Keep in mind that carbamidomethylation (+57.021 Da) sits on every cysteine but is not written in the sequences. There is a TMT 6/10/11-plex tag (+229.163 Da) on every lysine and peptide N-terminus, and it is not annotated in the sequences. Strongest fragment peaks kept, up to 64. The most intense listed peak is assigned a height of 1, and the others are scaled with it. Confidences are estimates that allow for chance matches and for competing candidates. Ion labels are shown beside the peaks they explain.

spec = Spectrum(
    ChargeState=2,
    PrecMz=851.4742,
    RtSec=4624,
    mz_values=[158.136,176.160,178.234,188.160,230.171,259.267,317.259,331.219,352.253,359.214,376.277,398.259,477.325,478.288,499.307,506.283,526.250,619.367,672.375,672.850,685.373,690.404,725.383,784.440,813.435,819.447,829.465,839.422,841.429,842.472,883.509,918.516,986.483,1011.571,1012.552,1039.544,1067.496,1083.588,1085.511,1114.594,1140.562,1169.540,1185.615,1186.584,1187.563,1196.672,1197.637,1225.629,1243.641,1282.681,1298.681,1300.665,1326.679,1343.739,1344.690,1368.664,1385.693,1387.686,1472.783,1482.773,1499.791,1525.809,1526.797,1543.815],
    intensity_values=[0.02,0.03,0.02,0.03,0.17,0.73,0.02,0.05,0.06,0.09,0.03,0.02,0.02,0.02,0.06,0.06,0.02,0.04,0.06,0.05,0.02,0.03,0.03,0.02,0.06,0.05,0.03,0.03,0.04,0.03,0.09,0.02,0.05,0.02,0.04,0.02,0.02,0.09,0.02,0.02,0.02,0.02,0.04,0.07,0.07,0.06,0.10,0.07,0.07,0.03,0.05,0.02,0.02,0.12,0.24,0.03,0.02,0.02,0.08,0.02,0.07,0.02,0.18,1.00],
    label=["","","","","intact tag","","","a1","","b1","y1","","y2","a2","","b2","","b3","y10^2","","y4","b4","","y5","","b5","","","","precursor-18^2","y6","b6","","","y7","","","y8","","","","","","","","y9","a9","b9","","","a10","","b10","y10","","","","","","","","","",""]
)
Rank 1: EFLAEVVGETK + a sodium ion in place of a proton (+21.982 Da) (site open) (prob. 90%)
Protein match: Spore coat protein E (cotE, P14016)
Position in protein: 132-142
Neutral mass: 1700.934 Da

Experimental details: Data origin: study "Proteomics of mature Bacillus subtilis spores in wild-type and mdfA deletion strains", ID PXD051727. Sample source (organism): Bacillus subtilis PY79. Experimental condition: strain: PY79; material: mature spores; extract: high pH reversed-phase peptide fraction; fraction: 4. Enzyme used for proteolysis: trypsin. Spectra were acquired on Orbitrap Fusion.